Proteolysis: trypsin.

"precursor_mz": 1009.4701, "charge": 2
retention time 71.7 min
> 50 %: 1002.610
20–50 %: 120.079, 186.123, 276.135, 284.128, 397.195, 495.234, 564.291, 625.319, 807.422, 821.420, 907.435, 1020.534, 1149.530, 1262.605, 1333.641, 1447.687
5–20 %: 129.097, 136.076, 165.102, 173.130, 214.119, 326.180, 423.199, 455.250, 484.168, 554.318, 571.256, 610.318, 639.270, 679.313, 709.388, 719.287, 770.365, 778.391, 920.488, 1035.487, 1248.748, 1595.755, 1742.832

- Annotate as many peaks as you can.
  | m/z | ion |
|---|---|
| 564.291 | y4 |
| 679.313 | y5 |
| 778.391 | y6 |
| 907.435 | y7 |
| 1035.487 | y8 |
| 1149.530 | y9 |
| 1262.605 | y10 |
| 1333.641 | y11 |
| 1595.755 | y13 |
| 1742.832 | y14 |
| 276.135 | b2 |
| 423.199 | b3 |
| 120.079 | imm. F |

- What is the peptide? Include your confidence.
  {"FQFFDAINQEVDQFNR": "very high, 99%"}